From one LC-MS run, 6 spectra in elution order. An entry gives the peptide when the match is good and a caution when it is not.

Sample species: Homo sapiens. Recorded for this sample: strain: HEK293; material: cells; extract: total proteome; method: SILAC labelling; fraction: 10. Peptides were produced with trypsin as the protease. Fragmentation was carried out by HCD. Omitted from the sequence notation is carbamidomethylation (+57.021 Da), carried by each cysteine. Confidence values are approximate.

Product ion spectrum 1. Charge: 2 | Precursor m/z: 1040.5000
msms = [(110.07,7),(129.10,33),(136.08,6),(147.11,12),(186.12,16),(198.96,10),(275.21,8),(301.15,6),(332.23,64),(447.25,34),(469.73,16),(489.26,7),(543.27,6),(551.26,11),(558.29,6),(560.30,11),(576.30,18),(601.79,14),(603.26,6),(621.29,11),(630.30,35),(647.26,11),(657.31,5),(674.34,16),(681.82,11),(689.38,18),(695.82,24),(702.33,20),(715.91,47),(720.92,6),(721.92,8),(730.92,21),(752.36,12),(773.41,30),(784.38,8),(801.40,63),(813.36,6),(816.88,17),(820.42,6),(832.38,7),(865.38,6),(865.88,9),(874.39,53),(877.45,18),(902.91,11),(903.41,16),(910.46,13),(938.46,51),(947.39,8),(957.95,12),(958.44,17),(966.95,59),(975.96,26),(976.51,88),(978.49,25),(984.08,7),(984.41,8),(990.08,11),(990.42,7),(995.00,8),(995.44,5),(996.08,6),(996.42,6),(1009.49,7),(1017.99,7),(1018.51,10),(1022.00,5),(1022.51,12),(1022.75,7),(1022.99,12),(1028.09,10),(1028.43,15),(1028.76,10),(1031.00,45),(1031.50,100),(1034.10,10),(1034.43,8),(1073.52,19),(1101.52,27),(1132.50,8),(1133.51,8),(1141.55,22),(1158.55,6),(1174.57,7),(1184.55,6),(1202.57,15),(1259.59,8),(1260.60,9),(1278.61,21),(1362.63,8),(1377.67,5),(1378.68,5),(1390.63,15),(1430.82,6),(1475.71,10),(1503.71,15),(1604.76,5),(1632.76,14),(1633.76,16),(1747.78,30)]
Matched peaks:
* 110.07 = H immonium
* 129.10 = y1-H2O
* 136.08 = Y immonium
* 147.11 = y1
* 186.12 = internal GK
* 275.21 = y2
* 301.15 = internal DGK
* 332.23 = y3
* 447.25 = y4
* 551.26 = b9++
* 558.29 = y5-H2O
* 576.30 = y5
* 601.79 = b10++
* 603.26 = b5
* 621.29 = b11-H2O++
* 630.30 = b11++
* 674.34 = a6
* 689.38 = y6
* 695.82 = b12++
* 702.33 = b6
* 752.36 = b13++
* 773.41 = a7
* 784.38 = b7-NH3
* 801.40 = b7
* 816.88 = b14++
* 820.42 = y7
* 865.38 = b15-H2O++
* 865.88 = b15-NH3++
* 874.39 = b15++
* 877.45 = y8
* 902.91 = b16++
* 903.41 = b16++ isotope
* 910.46 = a8
* 938.46 = b8
* 957.95 = b17-H2O++
* 958.44 = b17-NH3++
* 966.95 = b17++
* 978.49 = y9
* 1031.00 = p-H2O++
* 1031.50 = p-NH3++
* 1073.52 = a9
* 1101.52 = b9
* 1141.55 = y10
* 1174.57 = a10
* 1184.55 = b10-H2O
* 1202.57 = b10
* 1259.59 = b11
* 1260.60 = y11-H2O
* 1278.61 = y11
* 1362.63 = a12
* 1377.67 = y12
* 1378.68 = y12 isotope
* 1390.63 = b12
* 1475.71 = a13
* 1503.71 = b13
* 1604.76 = a14
* 1632.76 = b14
* 1633.76 = b14 isotope
* 1747.78 = b15
Proposed peptides: {"RGQTCVVHYTGMLEDGKK isolated at M+1": "very likely"}
Theoretical neutral mass: 2078.0037 Da
Organism: Homo sapiens

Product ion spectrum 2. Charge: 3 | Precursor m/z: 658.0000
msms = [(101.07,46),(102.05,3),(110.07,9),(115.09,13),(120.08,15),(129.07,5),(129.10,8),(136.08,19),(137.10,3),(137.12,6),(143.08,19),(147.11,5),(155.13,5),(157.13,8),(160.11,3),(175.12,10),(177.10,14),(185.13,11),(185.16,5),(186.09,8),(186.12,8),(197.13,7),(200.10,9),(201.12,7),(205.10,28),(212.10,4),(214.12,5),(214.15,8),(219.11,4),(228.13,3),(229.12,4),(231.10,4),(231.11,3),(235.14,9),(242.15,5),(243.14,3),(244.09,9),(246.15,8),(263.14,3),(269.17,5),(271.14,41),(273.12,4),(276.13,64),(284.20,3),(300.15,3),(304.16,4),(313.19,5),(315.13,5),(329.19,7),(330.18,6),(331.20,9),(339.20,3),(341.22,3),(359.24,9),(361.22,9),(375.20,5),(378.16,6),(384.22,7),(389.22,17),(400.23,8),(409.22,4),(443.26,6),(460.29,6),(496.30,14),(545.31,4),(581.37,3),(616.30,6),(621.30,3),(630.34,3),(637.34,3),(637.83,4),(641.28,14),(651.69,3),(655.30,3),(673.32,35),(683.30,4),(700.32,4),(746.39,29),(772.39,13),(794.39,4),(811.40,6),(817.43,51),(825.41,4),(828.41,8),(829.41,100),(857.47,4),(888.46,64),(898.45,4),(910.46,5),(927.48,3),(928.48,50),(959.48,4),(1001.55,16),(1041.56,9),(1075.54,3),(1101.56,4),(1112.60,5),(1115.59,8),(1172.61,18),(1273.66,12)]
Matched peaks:
* 101.07 = Q immonium
* 102.05 = E immonium
* 110.07 = H immonium
* 115.09 = a2
* 136.08 = Y immonium
* 143.08 = b2
* 175.12 = y1
* 243.14 = a3
* 246.15 = y2
* 271.14 = b3
* 273.12 = internal TGN
* 313.19 = internal AQI
* 315.13 = internal ANE
* 330.18 = y5++
* 359.24 = y3
* 384.22 = b4
* 409.22 = y7++
* 496.30 = y4
* 637.34 = y12++
* 637.83 = y12++ isotope
* 746.39 = y6
* 794.39 = y15++
* 817.43 = y7
* 888.46 = y8
* 1001.55 = y9
* 1115.59 = y10
* 1172.61 = y11
* 1273.66 = y12
Proposed peptides: {"AAQIANETGNLAASYHLAR isolated at M+1": "likely", "AAQIAN[Deamidated]ETGNLAASYHLAR": "long shot"}
Organism: Homo sapiens

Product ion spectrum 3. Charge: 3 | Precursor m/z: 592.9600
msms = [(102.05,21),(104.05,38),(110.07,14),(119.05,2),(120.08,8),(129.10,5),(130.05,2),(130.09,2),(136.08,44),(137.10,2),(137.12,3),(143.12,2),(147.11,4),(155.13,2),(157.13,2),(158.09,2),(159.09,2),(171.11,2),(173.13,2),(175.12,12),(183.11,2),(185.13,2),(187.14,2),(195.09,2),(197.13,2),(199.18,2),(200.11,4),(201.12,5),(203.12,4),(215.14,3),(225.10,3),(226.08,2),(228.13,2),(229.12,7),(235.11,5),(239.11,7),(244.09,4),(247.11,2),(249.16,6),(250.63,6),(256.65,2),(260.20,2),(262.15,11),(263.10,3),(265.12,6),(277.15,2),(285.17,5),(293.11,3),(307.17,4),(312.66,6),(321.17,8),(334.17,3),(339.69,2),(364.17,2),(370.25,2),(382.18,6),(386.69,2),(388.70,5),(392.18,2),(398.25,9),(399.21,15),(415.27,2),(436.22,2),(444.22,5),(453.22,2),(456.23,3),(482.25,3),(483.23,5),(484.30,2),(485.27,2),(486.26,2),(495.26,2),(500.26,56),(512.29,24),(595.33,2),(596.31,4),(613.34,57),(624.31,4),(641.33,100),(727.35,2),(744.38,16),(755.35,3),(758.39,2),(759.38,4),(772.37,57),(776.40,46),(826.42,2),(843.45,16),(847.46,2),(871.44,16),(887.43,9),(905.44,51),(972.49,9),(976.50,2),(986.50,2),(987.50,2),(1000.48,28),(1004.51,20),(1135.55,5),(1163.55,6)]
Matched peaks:
* 102.05 = E immonium
* 104.05 = M immonium
* 110.07 = H immonium
* 136.08 = Y immonium
* 143.12 = internal GL-CO
* 158.09 = y1-NH3
* 171.11 = internal GL
* 175.12 = y1
* 187.14 = internal IT-CO
* 197.13 = internal IT-H2O
* 200.11 = y3++
* 201.12 = internal VE-CO
* 215.14 = internal IT
* 225.10 = internal HS
* 226.08 = internal NE-H2O
* 228.13 = internal LN
* 229.12 = internal VE
* 239.11 = internal TH
* 244.09 = internal NE
* 249.16 = internal YI-CO
* 250.63 = y4++
* 256.65 = b5++
* 262.15 = y2
* 265.12 = internal EY-CO
* 277.15 = internal YI
* 285.17 = b3
* 293.11 = internal EY
* 307.17 = y5++
* 312.66 = b6-NH3++
* 321.17 = b6++
* 370.25 = a4
* 382.18 = y3-NH3
* 386.69 = b7++
* 388.70 = y6++
* 392.18 = internal VEY
* 398.25 = b4
* 399.21 = y3
* 436.22 = b8++
* 444.22 = y7-H2O++
* 453.22 = y7++
* 482.25 = y4-H2O
* 483.23 = y4-NH3
* 484.30 = a5
* 495.26 = b5-NH3
* 500.26 = y4
* 512.29 = b5
* 595.33 = y5-H2O
* 596.31 = y5-NH3
* 613.34 = y5
* 624.31 = b6-NH3
* 641.33 = b6
* 744.38 = a7
* 755.35 = b7-NH3
* 758.39 = y6-H2O
* 759.38 = y6-NH3
* 772.37 = b7
* 776.40 = y6
* 843.45 = a8
* 871.44 = b8
* 887.43 = y7-H2O
* 905.44 = y7
* 972.49 = a9
* 986.50 = y8-H2O
* 987.50 = y8-H2O isotope
* 1000.48 = b9
* 1004.51 = y8
* 1135.55 = y9
* 1163.55 = b10
Proposed peptides: {"RAGLNEMVEYITHSR isolated at M+1": "very likely"}
Theoretical neutral mass: 1774.8785 Da
Organism: Homo sapiens

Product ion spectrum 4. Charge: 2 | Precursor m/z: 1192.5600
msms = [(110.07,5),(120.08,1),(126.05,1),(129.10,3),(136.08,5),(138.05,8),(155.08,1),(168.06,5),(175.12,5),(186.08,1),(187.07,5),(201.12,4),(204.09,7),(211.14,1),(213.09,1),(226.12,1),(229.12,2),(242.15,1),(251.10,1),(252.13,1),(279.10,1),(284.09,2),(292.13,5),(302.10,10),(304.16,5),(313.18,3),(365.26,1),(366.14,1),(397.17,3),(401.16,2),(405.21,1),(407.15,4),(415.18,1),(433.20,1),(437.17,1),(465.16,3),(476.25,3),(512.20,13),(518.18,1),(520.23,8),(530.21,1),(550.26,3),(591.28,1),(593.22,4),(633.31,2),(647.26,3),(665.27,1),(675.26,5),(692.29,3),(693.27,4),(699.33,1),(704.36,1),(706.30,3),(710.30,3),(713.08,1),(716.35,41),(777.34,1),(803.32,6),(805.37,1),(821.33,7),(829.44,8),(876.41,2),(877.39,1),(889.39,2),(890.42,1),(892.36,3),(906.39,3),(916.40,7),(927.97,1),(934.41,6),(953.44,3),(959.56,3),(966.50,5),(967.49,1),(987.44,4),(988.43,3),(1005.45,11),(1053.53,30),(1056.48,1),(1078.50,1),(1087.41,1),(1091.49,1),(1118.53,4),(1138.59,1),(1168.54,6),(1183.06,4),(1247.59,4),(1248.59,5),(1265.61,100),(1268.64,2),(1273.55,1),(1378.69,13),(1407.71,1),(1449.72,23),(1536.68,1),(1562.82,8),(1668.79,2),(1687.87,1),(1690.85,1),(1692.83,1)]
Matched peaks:
* 110.07 = H immonium
* 136.08 = Y immonium
* 175.12 = y1
* 187.07 = internal GE
* 201.12 = a2
* 211.14 = internal IP
* 213.09 = internal PD
* 229.12 = b2
* 242.15 = internal QI
* 251.10 = internal DY-CO
* 279.10 = internal DY
* 284.09 = internal GED-H2O
* 292.13 = internal YQ
* 302.10 = internal GED
* 304.16 = y2
* 313.18 = internal QIA
* 397.17 = b4-H2O
* 401.16 = internal VGED
* 405.21 = internal YQI
* 407.15 = internal DYQ
* 415.18 = b4
* 433.20 = y3
* 465.16 = internal GEDY
* 476.25 = internal YQIA
* 512.20 = b5-H2O
* 520.23 = y4
* 530.21 = b5
* 550.26 = internal PDSHL
* 633.31 = y11++
* 665.27 = a6
* 675.26 = b6-H2O
* 693.27 = b6
* 699.33 = y6-NH3
* 716.35 = y6
* 803.32 = b7-H2O
* 821.33 = b7
* 829.44 = y7
* 916.40 = b8-H2O
* 934.41 = b8
* 966.50 = y8
* 987.44 = b9-H2O
* 1005.45 = b9
* 1053.53 = y9
* 1118.53 = b10
* 1183.06 = p-H2O++
* 1247.59 = y11-H2O
* 1248.59 = y11-H2O isotope
* 1265.61 = y11
* 1378.69 = y12
* 1449.72 = y13
* 1536.68 = b14-H2O
* 1562.82 = y14
Proposed peptides: {"EVGEDYQIAIPDSHLPVSEER isolated at M+1": "very likely"}
Theoretical neutral mass: 2382.1339 Da
Organism: Homo sapiens

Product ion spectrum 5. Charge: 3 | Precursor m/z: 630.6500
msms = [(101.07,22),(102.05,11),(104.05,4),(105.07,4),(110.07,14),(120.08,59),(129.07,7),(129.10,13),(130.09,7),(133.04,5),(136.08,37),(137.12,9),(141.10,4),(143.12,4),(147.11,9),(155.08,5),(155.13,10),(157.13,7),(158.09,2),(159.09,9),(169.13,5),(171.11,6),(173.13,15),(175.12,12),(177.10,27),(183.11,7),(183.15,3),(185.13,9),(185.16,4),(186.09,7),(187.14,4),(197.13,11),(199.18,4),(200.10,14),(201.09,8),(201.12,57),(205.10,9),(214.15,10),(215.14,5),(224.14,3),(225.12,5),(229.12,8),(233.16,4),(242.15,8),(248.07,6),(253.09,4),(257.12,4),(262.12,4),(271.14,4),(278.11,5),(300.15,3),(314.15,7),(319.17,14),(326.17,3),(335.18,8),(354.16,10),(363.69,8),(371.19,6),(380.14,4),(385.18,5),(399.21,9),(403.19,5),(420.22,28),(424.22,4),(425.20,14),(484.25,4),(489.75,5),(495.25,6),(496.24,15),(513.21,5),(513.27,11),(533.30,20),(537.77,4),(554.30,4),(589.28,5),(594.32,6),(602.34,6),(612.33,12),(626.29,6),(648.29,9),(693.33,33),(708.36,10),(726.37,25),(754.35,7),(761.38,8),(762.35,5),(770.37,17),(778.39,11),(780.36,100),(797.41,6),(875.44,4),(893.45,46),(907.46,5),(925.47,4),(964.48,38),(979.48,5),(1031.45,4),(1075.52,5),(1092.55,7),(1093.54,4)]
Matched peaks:
* 101.07 = a1
* 102.05 = E immonium
* 129.07 = internal GA
* 133.04 = C(cam) immonium
* 143.12 = internal AV-CO
* 157.13 = internal AL-CO
* 158.09 = y1-NH3
* 171.11 = internal AV
* 173.13 = internal LS-CO
* 175.12 = y1
* 183.11 = internal LS-H2O
* 185.13 = internal AL
* 186.09 = internal GGA
* 187.14 = internal LT-CO
* 197.13 = internal LT-H2O
* 200.10 = internal AQ
* 201.09 = internal EA
* 201.12 = internal LS
* 214.15 = a2
* 215.14 = internal LT
* 224.14 = b2-H2O
* 225.12 = b2-NH3
* 242.15 = b2
* 248.07 = internal SC
* 257.12 = internal GAQ
* 271.14 = internal AQA
* 314.15 = internal GGAQ
* 319.17 = y3
* 354.16 = b3-NH3
* 371.19 = b3
* 403.19 = y4-NH3
* 420.22 = y4
* 424.22 = b4-H2O
* 425.20 = b4-NH3
* 495.25 = b5-H2O
* 496.24 = b5-NH3
* 513.27 = b5
* 533.30 = y5
* 537.77 = y10-H2O++
* 594.32 = b6-H2O
* 612.33 = b6
* 693.33 = y6
* 708.36 = b8-H2O
* 726.37 = b8
* 762.35 = y7-H2O
* 780.36 = y7
* 797.41 = b9
* 875.44 = y8-H2O
* 893.45 = y8
* 907.46 = b10-H2O
* 925.47 = b10
* 964.48 = y9
* 979.48 = b11-NH3
* 1075.52 = y10-NH3
* 1092.55 = y10
Proposed peptides: {"QLEAAVGGAQALSCLTGSR isolated at M+1": "very likely"}
Theoretical neutral mass: 1887.9473 Da
Organism: Homo sapiens

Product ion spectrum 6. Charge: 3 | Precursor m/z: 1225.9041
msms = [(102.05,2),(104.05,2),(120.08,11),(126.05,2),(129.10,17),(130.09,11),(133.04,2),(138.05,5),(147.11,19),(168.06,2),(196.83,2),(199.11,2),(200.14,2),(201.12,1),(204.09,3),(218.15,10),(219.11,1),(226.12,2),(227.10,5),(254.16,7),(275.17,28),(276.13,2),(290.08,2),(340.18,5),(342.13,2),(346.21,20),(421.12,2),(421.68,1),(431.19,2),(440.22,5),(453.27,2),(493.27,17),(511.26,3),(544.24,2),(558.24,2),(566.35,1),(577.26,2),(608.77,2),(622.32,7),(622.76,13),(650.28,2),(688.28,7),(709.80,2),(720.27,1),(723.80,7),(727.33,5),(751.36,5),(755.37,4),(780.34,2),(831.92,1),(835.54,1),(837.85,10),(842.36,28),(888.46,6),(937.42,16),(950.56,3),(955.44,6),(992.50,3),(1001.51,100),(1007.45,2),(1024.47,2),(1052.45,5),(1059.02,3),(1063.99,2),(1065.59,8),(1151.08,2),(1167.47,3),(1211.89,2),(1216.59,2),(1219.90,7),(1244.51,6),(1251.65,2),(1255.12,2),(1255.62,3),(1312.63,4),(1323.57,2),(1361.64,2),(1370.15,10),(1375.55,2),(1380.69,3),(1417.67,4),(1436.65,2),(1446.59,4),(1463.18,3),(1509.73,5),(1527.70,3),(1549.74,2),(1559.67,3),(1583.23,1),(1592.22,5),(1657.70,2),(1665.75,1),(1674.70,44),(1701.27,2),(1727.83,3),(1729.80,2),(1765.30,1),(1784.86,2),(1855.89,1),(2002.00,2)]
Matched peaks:
* 102.05 = E immonium
* 104.05 = M immonium
* 120.08 = F immonium
* 129.10 = y1-H2O
* 130.09 = y1-NH3
* 133.04 = C(cam) immonium
* 147.11 = y1
* 199.11 = internal PE-CO
* 200.14 = y2-H2O
* 201.12 = y2-NH3
* 218.15 = y2
* 219.11 = internal FA
* 227.10 = internal PE
* 254.16 = b2
* 275.17 = y3
* 276.13 = internal FAG
* 290.08 = internal CE
* 340.18 = internal PEL
* 342.13 = internal DPE
* 346.21 = y4
* 421.12 = internal CEM
* 421.68 = b8++
* 431.19 = internal MALD
* 440.22 = b4
* 453.27 = internal PELL
* 493.27 = y5
* 511.26 = b5
* 558.24 = b10++
* 566.35 = internal PELLL
* 622.32 = y6
* 622.76 = b11++
* 688.28 = b12++
* 723.80 = b13++
* 727.33 = b7
* 751.36 = y7
* 780.34 = b14++
* 831.92 = y15++
* 837.85 = b15++
* 842.36 = b8
* 888.46 = y16++
* 937.42 = y9
* 955.44 = b9
* 992.50 = y18-H2O++
* 1001.51 = y18++
* 1007.45 = b18++
* 1052.45 = y10
* 1059.02 = y19++
* 1063.99 = b19++
* 1151.08 = y21++
* 1167.47 = y11
* 1216.59 = y22++
* 1219.90 = p-H2O+++
* 1244.51 = b11
* 1255.12 = b22++
* 1255.62 = b22++ isotope
* 1312.63 = b23++
* 1323.57 = y12
* 1361.64 = b24-NH3++
* 1370.15 = b24++
* 1375.55 = b12
* 1417.67 = y25++
* 1436.65 = y13
* 1446.59 = b13
* 1463.18 = b26++
* 1527.70 = b27++
* 1549.74 = y14
* 1559.67 = b14
* 1583.23 = y28++
* 1592.22 = b28++
* 1665.75 = b29++
* 1674.70 = b15
* 1701.27 = b30++
* 1765.30 = b32++
* 2002.00 = y18
Proposed peptides: {"PRGEASEDLCEMALDPELLLLRDDGEEEFAGAK": "near certain"}
Theoretical neutral mass: 3674.7080 Da
Organism: Homo sapiens